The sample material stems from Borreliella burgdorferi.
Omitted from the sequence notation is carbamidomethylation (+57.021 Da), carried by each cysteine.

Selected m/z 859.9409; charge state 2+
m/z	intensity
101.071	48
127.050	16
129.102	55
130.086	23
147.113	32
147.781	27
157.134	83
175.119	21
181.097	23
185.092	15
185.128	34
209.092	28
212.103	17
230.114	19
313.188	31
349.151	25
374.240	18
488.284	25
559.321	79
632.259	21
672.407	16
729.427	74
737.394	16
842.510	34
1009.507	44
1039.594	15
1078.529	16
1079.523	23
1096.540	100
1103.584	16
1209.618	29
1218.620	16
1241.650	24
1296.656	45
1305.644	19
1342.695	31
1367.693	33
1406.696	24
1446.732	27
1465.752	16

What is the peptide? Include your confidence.
AIQTSDNM[Oxidation]LGIANNLK 99%

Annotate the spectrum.
immonium Q at 101.071, y1-H2O+ at 129.102, y1-NH3+ at 130.086, y1+ at 147.113, a2+ at 157.134, b2+ at 185.128, int QT-H2O at 212.103, int QT at 230.114, b3+ at 313.188, y3+ at 374.240, y4+ at 488.284, y5+ at 559.321, y6+ at 672.407, y7+ at 729.427, y8+ at 842.510, y10-CH4SO+ at 1039.594, y10+ at 1103.584, y11+ at 1218.620, y12-CH4SO+ at 1241.650, y12+ at 1305.644, y13-CH4SO+ at 1342.695, y13+ at 1406.696